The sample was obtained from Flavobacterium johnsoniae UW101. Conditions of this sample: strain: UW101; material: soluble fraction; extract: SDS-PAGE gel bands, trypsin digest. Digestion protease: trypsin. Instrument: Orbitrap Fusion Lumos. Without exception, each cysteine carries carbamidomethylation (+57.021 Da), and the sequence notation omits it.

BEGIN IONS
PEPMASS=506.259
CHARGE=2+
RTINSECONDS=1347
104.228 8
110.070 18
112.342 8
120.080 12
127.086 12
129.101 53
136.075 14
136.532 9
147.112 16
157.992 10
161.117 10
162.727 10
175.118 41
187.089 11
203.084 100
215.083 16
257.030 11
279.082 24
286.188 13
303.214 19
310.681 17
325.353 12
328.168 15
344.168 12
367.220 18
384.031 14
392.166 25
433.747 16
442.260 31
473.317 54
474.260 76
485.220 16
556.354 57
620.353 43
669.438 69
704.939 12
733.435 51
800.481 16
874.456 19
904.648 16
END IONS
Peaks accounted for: 175.118 = y1; 215.083 = b2-CH4SO; 279.082 = b2; 286.188 = y2-NH3; 303.214 = y2; 310.681 = y5²⁺; 328.168 = b3-CH4SO; 367.220 = y6²⁺; 392.166 = b3; 473.317 = y4; 474.260 = p-CH4SO²⁺; 556.354 = y5-CH4SO; 620.353 = y5; 669.438 = y6-CH4SO; 733.435 = y6; 800.481 = y7-CH4SO
Sequence: M[+15.9949]MLM[+15.9949]GLKR - 70%; alternatively MM[+15.9949]LM[+15.9949]GLKR - 30%
The site of the modification is ambiguous.
Measured neutral mass: 1010.503 Da